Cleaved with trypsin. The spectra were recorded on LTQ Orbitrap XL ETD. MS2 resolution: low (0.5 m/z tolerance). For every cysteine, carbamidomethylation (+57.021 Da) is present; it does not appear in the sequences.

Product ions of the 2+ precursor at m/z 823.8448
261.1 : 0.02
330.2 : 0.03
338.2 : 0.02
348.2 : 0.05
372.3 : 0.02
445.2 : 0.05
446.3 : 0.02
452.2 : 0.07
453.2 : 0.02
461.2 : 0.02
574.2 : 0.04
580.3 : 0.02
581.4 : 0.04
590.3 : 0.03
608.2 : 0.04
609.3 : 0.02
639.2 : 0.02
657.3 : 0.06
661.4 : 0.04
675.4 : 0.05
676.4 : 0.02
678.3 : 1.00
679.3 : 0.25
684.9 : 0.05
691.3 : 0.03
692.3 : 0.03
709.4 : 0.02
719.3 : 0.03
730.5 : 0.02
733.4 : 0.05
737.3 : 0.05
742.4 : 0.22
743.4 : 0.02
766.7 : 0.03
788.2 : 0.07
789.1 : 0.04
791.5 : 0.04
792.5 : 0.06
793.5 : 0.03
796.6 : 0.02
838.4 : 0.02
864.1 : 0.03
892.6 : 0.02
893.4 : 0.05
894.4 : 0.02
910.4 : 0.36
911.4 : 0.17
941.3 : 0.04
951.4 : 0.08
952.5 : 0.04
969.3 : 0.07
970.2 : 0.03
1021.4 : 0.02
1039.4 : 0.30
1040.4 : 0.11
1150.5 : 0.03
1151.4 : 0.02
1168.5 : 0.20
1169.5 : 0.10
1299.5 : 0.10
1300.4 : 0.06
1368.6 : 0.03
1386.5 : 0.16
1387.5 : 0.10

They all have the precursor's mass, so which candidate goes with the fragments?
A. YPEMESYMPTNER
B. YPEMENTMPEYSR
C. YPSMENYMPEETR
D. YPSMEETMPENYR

Select D (YPSMEETMPENYR).

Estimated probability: 0.99
Peaks accounted for:
| m/z | ion |
|---|---|
| 678.3 | y5 |
| 910.4 | y7 |
| 1039.4 | y8 |
| 679.3 | y5 M+1 |
| 742.4 | y12(2+) |
| 1168.5 | y9 |
| 911.4 | y7 M+1 |
| 1386.5 | y11 |
| 1040.4 | y8 M+1 |
| 1169.5 | y9 M+1 |
| 1387.5 | y11 M+1 |
| 1299.5 | y10 |
| 951.4 | b8-H2O |
| 452.2 | y3 |
| 969.3 | b8 |
| 1300.4 | y10 M+1 |
| 737.3 | b6 |
| 893.4 | y7-NH3 |
| 348.2 | b3 |
| 952.5 | b8-H2O M+1 |
| 661.4 | y5-NH3 |
| 608.2 | b5 |
| 581.4 | y4 |
| 1150.5 | y9-H2O |
| 590.3 | b5-H2O |
| 970.2 | b8 M+1 |
| 719.3 | b6-H2O |
| 1368.6 | y11-H2O |
| 330.2 | b3-H2O |
| 1021.4 | y8-H2O |
| 261.1 | b2 |
| 453.2 | y3 M+1 |
| 338.2 | y2 |
| 838.4 | b7 |
| 894.4 | y7-NH3 M+1 |
| 609.3 | b5 M+1 |
| 461.2 | b4-H2O |